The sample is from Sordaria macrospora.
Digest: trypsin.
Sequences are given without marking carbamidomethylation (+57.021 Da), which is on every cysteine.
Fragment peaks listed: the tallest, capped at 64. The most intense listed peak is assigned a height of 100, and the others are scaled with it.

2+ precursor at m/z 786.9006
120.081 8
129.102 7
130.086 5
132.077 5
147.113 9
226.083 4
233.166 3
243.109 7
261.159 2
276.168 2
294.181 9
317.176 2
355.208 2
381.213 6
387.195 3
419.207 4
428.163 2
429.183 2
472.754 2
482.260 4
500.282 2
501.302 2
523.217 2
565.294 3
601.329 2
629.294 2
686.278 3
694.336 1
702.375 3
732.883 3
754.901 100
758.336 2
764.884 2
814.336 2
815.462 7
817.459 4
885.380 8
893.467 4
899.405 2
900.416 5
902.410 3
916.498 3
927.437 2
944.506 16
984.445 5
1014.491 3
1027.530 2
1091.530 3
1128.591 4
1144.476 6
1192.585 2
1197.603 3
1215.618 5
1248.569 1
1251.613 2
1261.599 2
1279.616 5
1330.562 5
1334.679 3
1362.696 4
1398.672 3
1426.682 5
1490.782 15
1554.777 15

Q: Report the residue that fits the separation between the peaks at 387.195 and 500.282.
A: Peak-to-peak difference 113.087; matches leucine or isoleucine (L/I), residue mass 113.084.

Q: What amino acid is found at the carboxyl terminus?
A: K, that is, lysine.

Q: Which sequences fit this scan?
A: RTELTTLEM(+15.99)TSFK [almost certain]

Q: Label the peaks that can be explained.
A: 120.081 imm. F | 129.102 y1-18 | 130.086 y1-17 | 147.113 y1 | 276.168 y2-18 | 294.181 y2 | 381.213 y3 | 387.195 b3 | 472.754 b8^2 | 482.260 y4 | 500.282 b4 | 565.294 y5-64 | 601.329 b5 | 629.294 y5 | 694.336 y6-64 | 702.375 b6 | 754.901 p-64^2 | 758.336 y6 | 815.462 b7 | 944.506 b8 | 1091.530 b9 | 1128.591 b10-64 | 1192.585 b10 | 1215.618 b11-64 | 1261.599 b11-18 | 1279.616 b11 | 1398.672 y12-18 | 1426.682 b12